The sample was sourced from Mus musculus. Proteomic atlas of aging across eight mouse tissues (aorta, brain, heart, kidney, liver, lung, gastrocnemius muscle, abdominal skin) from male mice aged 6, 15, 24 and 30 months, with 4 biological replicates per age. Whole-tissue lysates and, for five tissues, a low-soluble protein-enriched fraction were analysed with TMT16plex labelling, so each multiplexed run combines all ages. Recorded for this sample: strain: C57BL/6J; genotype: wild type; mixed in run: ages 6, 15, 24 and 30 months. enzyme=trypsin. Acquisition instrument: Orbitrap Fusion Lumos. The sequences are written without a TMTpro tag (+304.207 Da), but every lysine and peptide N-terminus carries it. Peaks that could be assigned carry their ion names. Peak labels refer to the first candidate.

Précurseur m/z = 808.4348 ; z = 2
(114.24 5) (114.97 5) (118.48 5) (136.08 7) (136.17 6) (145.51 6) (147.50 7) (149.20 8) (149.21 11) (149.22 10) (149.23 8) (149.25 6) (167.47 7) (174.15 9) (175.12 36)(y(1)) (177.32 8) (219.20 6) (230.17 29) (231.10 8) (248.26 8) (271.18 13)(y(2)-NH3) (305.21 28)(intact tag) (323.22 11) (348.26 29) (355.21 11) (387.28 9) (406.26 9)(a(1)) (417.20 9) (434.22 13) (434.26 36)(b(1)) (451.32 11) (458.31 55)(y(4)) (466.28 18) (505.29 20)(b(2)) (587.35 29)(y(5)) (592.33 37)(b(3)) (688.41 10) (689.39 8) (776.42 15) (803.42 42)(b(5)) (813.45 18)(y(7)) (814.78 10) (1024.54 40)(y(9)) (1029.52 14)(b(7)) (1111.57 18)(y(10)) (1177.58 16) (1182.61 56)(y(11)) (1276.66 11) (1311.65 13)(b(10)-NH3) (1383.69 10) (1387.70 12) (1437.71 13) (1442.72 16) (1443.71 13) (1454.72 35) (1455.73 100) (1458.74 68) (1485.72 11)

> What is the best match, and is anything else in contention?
{"EASPNPEEGIIR": "very strong"}

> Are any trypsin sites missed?
Missed sites: 0.

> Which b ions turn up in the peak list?
b1, b2, b3, b5 and b7.